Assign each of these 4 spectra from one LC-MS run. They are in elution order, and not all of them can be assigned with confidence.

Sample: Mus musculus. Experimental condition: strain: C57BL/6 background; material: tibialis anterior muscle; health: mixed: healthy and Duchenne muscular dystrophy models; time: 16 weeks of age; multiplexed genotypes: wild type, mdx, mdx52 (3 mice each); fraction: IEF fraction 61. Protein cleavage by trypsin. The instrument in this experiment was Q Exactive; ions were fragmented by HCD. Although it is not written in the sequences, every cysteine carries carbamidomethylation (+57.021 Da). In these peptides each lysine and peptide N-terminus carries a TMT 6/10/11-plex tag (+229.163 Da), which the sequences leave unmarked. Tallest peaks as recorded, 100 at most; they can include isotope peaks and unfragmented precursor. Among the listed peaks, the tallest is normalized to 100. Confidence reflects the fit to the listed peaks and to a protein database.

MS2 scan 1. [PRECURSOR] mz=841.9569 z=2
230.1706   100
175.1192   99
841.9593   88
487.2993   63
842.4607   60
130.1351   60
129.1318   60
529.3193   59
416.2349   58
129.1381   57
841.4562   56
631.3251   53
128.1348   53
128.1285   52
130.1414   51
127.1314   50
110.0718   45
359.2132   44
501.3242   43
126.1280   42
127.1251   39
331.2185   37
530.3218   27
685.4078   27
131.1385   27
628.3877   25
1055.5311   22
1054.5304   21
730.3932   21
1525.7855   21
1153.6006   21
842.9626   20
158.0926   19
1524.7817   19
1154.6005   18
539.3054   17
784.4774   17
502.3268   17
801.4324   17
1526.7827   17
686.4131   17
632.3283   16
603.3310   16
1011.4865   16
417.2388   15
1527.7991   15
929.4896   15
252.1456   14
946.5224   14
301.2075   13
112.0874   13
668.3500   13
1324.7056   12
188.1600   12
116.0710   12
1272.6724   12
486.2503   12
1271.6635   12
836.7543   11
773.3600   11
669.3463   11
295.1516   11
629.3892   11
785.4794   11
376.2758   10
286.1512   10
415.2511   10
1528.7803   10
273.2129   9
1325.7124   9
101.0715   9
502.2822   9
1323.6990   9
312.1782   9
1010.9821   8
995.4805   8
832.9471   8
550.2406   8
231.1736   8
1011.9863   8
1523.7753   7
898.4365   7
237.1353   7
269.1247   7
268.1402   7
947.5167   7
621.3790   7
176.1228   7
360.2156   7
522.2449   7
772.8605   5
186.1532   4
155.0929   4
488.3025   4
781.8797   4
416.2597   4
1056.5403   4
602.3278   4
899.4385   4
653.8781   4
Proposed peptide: EGIVGVTEEQVHR picked at isotope +1
Certainty: 99%
Mods: only the fixed ones | Order not fixed by the main ion series: T7-E8
Ion assignments: whole tag (230.1706), y1 (175.1192), precursor++ isotope (841.9593), precursor++ 2nd isotope (842.4607), reporter ion (130.1351), reporter ion (129.1318), b3 (529.3193), b2 (416.2349), reporter ion (129.1381), precursor++ (841.4562), reporter ion (128.1348), reporter ion (128.1285), reporter ion (130.1414), reporter ion (127.1314), imm H (110.0718), b1 (359.2132), a3 (501.3242), reporter ion (126.1280), reporter ion (127.1251), a1 (331.2185), b3 isotope (530.3218), b5 (685.4078), reporter ion (131.1385), b4 (628.3877), y9 isotope (1055.5311), y9 (1054.5304), y10 (1153.6006), precursor++ 3rd isotope (842.9626), y1-NH3 (158.0926), y10 isotope (1154.6005), y4 (539.3054), b6 (784.4774), a3 isotope (502.3268), b5 isotope (686.4131), b2 isotope (417.2388), imm R-NH3 (112.0874), y5 (668.3500), y12 isotope (1324.7056), b10 isotope (1272.6724), b10 (1271.6635), y2-NH3 (295.1516), b4 isotope (629.3892), b6 isotope (785.4794), y12 2nd isotope (1325.7124), imm Q (101.0715), y12 (1323.6990), y2 (312.1782), precursor-NH3++ (832.9471), whole tag isotope (231.1736), y7 (898.4365), internal VH (237.1353), y1 isotope (176.1228), b1 isotope (360.2156), y9 2nd isotope (1056.5403), y7 isotope (899.4385)

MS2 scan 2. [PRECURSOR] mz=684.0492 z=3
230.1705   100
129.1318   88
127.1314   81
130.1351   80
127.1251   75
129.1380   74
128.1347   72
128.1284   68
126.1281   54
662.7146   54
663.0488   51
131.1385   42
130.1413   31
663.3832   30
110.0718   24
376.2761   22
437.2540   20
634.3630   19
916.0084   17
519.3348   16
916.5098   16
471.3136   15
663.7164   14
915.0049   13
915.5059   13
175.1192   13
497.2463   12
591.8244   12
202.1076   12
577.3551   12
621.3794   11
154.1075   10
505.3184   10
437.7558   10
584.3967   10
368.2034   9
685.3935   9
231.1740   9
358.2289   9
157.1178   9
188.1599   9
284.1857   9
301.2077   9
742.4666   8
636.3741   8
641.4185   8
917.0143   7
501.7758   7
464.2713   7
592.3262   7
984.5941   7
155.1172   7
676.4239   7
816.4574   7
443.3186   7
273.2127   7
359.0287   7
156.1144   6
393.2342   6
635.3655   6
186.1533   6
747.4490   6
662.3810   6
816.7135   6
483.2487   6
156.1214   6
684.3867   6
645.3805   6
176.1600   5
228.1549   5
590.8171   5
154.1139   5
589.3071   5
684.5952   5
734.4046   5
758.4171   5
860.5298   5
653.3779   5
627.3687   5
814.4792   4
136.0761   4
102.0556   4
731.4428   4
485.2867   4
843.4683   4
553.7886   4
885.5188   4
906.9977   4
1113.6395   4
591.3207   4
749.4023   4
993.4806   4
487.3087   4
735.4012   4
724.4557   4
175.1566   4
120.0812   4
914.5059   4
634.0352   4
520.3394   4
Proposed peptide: AGLLGTLEEM(ox)RDE(me)K
Certainty: 60%
Other candidates: AGLLGTLEEM(ox)RD(me)EK 30%
Protein match: Myosin-4 (Myh4, Q5SX39) | Species: Mus musculus
Ion assignments under the best match: whole tag (230.1705), reporter ion (129.1318), reporter ion (127.1314), reporter ion (130.1351), reporter ion (127.1251), reporter ion (129.1380), reporter ion (128.1347), reporter ion (128.1284), reporter ion (126.1281), precursor-CH4SO+++ (662.7146), precursor-CH4SO+++ isotope (663.0488), reporter ion (131.1385), reporter ion (130.1413), precursor-CH4SO+++ 2nd isotope (663.3832), y1 (376.2761), y3 (634.3630), y2 (519.3348), b3 (471.3136), precursor-CH4SO+++ 3rd isotope (663.7164), b4 (584.3967), whole tag isotope (231.1740), b2 (358.2289), b1 (301.2077), b6 (742.4666), b5 (641.4185), b8 (984.5941), a3 (443.3186), a1 (273.2127), y3 isotope (635.3655), imm E (102.0556), b9 (1113.6395), b6-H2O (724.4557), y2 isotope (520.3394)

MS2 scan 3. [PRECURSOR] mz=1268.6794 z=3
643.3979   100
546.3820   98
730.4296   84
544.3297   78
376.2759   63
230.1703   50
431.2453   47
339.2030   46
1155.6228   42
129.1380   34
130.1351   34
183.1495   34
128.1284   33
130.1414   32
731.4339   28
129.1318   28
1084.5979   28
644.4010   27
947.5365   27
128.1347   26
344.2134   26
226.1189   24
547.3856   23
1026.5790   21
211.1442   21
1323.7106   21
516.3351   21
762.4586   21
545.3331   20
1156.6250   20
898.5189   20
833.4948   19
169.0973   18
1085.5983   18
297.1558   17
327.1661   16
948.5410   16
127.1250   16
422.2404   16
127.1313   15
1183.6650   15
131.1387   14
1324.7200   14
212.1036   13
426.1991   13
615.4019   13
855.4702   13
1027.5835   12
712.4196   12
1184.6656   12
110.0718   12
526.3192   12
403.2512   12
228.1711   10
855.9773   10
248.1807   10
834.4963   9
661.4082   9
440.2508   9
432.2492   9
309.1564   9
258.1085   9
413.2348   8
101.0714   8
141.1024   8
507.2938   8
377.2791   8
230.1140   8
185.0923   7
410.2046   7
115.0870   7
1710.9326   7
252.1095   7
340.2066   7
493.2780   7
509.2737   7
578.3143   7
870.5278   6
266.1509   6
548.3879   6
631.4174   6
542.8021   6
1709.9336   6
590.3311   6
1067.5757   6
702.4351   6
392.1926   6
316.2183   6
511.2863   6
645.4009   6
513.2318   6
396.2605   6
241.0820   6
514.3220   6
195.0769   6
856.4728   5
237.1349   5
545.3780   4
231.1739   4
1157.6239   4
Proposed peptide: NSLVSPAQEPAPLQTAMEPQTTVVHNATDGIK picked at isotope +1
Certainty: 98%
Mods: only the fixed ones | Protein match: Calcium/calmodulin-dependent protein kinase type II subunit gamma (Camk2g, Q923T9) | Species: Mus musculus | Order not fixed by the main ion series: P6-A7, P10-A11, P12-E18, P19-V23, G30-I31
Ion assignments: b4 (643.3979), y3 (546.3820), b5 (730.4296), b3 (544.3297), y1 (376.2759), whole tag (230.1703), b2 (431.2453), internal PLQ (339.2030), b9 (1155.6228), reporter ion (129.1380), reporter ion (130.1351), internal PL-CO (183.1495), reporter ion (128.1284), reporter ion (130.1414), b5 isotope (731.4339), reporter ion (129.1318), y8 (1084.5979), b4 isotope (644.4010), y7 (947.5365), reporter ion (128.1347), b1 (344.2134), internal PQ (226.1189), y3 isotope (547.3856), b8 (1026.5790), internal PL (211.1442), b11 (1323.7106), a3 (516.3351), y5 (762.4586), b3 isotope (545.3331), b9 isotope (1156.6250), b7 (898.5189), y6 (833.4948), internal PA (169.0973), y8 isotope (1085.5983), internal PAQ (297.1558), internal PQT (327.1661), y7 isotope (948.5410), reporter ion (127.1250), reporter ion (127.1313), y9 (1183.6650), reporter ion (131.1387), b11 isotope (1324.7200), internal QT-H2O (212.1036), internal PAQE (426.1991), a4 (615.4019), y14++ (855.4702), b8 isotope (1027.5835), b5-H2O (712.4196), y9 isotope (1184.6656), imm H (110.0718), b3-H2O (526.3192), a2 (403.2512), y14++ isotope (855.9773), y6 isotope (834.4963), y4 (661.4082), internal PLQT (440.2508), b2 isotope (432.2492), internal PQT-H2O (309.1564), internal QE (258.1085), b2-H2O (413.2348), imm Q (101.0714), internal PA-CO (141.1024), internal PAPLQ (507.2938), y1 isotope (377.2791), internal QT (230.1140), internal SP (185.0923), y14 isotope (1710.9326), internal HN (252.1095), internal PLQ isotope (340.2066), a7 (870.5278), internal PAP (266.1509), y3 2nd isotope (548.3879), y8++ (542.8021), y14 (1709.9336), y8-NH3 (1067.5757), a5 (702.4351), a1 (316.2183), internal PLQTA (511.2863), b4 2nd isotope (645.4009), y14++ 2nd isotope (856.4728), internal VH (237.1349), whole tag isotope (231.1739), b9 2nd isotope (1157.6239)

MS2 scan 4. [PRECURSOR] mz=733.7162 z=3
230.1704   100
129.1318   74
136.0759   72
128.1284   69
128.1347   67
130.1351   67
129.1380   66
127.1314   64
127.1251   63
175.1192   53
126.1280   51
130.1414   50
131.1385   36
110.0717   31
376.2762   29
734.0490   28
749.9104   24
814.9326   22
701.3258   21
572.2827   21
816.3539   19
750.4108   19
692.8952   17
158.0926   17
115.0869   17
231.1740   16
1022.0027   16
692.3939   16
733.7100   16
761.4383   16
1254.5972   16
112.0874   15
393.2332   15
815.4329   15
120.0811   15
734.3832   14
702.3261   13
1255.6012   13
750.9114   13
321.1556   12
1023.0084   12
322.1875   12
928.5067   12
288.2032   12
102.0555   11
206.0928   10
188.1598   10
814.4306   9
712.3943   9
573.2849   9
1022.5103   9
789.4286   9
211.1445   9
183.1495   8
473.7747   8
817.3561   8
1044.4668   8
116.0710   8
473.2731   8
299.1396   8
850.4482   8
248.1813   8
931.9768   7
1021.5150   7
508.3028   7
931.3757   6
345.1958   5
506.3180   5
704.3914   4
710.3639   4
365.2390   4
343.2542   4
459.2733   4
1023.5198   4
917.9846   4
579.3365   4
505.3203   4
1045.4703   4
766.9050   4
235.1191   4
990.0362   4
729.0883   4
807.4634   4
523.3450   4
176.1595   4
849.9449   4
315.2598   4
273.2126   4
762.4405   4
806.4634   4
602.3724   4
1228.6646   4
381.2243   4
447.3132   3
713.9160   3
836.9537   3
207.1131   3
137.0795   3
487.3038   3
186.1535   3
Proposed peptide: YLD(-h2o)SVRPLLDDEAYYR
Certainty: 70%
Other candidates: YLDS(-h2o)VRPLLDDEAYYR 15%
Protein match: Carnitine O-palmitoyltransferase 1, muscle isoform (Cpt1b, Q924X2) | Species: Mus musculus
Ion assignments under the best match: whole tag (230.1704), reporter ion (129.1318), imm Y (136.0759), reporter ion (128.1284), reporter ion (128.1347), reporter ion (130.1351), reporter ion (129.1380), reporter ion (127.1314), reporter ion (127.1251), y1 (175.1192), reporter ion (126.1280), reporter ion (130.1414), reporter ion (131.1385), precursor+++ isotope (734.0490), b11++ (749.9104), y5 (701.3258), y4 (572.2827), y6 (816.3539), b11++ isotope (750.4108), b10++ isotope (692.8952), y1-NH3 (158.0926), whole tag isotope (231.1740), b10++ (692.3939), precursor+++ (733.7100), a5 (761.4383), y10 (1254.5972), imm R-NH3 (112.0874), b1 (393.2332), precursor+++ 2nd isotope (734.3832), y5 isotope (702.3261), y10 isotope (1255.6012), b11++ 2nd isotope (750.9114), y2-NH3 (321.1556), b6-NH3 (928.5067), imm E (102.0555), b12++ (814.4306), y4 isotope (573.2849), b5 (789.4286), b6++ isotope (473.7747), y6 isotope (817.3561), y8 (1044.4668), b6++ (473.2731), b13++ isotope (850.4482), y7 (931.3757), b2 (506.3180), a1 (365.2390), y8 isotope (1045.4703), b13++ (849.9449), a5 isotope (762.4405), imm Y isotope (137.0795)